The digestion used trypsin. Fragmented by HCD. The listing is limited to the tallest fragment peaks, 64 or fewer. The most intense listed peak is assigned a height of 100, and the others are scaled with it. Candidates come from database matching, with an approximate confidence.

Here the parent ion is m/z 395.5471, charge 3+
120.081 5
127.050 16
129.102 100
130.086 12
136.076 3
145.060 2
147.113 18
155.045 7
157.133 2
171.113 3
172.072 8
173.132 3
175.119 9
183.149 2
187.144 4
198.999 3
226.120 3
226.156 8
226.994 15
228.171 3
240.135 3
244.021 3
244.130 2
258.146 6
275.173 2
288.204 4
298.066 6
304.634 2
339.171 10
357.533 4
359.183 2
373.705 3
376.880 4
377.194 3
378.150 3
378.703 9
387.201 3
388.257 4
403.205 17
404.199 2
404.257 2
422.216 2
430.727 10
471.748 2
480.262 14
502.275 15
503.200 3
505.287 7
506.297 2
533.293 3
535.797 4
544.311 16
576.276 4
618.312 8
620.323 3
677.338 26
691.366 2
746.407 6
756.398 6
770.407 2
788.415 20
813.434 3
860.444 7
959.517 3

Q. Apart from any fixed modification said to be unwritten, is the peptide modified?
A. No, there is none to report.

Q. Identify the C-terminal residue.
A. K = lysine.

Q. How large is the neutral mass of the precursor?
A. It is 1183.619 Da, since (m/z − 1.00728) × 3 gives that value.

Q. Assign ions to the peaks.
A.
147.113: y1 +K
533.293: y5
691.366: y7 +GT
788.415: y8 +P
172.072: b2 +GN
129.102: y1-H2O
130.086: y1-NH3
258.146: y5-H2O++
770.407: y8-H2O
155.045: b2-NH3

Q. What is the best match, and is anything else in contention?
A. GNPKPGTESGLK (high, 99%)
Probably co-isolated: VKVNKDDIQK, 3+, precursor 396.23. Ions: b2 228.171, y2 275.173, y3 388.257, y5 618.312, y6 746.407, y7 860.444, y8 959.517